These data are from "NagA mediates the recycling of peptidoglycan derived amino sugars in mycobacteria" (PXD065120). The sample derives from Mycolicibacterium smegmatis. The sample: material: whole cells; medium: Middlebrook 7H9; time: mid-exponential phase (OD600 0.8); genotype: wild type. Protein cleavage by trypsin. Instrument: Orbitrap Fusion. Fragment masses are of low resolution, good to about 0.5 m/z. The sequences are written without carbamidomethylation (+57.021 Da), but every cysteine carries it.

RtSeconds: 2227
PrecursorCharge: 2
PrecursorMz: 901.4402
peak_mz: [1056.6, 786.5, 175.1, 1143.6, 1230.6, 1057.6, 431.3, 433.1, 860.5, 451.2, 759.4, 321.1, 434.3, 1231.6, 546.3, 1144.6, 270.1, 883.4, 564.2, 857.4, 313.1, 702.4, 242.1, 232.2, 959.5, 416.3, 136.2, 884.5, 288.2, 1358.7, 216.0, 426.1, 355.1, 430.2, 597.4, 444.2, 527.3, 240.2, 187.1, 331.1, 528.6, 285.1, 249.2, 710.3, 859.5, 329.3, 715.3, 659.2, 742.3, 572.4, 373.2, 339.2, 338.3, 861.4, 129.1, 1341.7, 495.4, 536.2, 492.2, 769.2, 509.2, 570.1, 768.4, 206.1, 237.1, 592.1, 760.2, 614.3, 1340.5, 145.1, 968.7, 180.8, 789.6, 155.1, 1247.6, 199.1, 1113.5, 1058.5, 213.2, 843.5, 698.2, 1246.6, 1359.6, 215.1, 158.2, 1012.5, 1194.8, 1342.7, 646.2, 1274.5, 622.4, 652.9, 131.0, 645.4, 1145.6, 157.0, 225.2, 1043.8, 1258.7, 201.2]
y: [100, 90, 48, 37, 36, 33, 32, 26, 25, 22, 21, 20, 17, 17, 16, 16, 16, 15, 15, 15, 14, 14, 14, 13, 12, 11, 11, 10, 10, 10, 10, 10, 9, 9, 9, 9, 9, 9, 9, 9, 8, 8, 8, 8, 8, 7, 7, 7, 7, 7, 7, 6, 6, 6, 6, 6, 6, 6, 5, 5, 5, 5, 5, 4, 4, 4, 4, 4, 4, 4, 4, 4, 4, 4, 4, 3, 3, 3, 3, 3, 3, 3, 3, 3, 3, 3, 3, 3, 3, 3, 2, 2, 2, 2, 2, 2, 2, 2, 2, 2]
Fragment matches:
175.1: y1
232.2: y2
431.3: y4
546.3: y5
645.4: y6
702.4: y7
759.4: y8
860.5: y9
959.5: y10
1056.6: y11
1143.6: y12
1230.6: y13
1358.7: y14
187.1: b2
331.1: b4
444.2: b5
659.2: b7
157.0: y1-H2O
158.2: y1-NH3
215.1: y2-NH3
1341.7: y14-NH3
313.1: b4-H2O
426.1: b5-H2O
216.0: a3
416.3: a5
760.2: y8 isotope
861.4: y9 isotope
1057.6: y11 isotope
1144.6: y12 isotope
1231.6: y13 isotope
1342.7: y14-NH3 isotope
1359.6: y14 isotope
Ranking:
#1 ADGSLQSSPVTGGVDAQGR: almost certain
Modifications: none
Calculated mass: 1800.8602 Da
Mass error: +3.1 ppm
Share of listed intensity explained: 49%
Bonds covered: 15 of 18
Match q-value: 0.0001
Taxon: Mycolicibacterium smegmatis